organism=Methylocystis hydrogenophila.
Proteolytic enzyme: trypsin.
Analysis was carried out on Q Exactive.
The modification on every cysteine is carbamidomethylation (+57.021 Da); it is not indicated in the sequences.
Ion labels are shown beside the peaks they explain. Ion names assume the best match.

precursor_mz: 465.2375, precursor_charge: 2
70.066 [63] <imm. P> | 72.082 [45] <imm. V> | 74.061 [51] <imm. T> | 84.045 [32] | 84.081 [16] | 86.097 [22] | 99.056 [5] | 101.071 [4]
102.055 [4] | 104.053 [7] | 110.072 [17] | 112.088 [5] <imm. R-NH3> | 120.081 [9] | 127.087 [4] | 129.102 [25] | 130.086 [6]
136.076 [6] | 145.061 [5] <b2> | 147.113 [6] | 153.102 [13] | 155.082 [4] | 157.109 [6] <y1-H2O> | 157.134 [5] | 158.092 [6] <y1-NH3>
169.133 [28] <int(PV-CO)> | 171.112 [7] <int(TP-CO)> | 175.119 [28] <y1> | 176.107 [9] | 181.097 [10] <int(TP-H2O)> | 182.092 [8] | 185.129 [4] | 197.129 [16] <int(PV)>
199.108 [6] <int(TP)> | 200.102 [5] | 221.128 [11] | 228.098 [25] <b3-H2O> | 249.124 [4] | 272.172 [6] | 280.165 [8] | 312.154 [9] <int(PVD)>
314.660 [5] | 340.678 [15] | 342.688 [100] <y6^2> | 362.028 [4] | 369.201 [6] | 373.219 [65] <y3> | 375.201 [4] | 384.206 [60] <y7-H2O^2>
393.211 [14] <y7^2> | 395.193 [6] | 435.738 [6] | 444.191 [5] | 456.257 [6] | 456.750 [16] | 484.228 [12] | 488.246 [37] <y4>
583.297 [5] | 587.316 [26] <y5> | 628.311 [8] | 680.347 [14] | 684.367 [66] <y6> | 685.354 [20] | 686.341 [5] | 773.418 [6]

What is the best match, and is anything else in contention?
1. GSTPVDPTR | confident, 99%

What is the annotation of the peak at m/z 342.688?
m/z 342.688 is identified as y6^2, representing the last 6 residues (PVDPTR), charge 2+.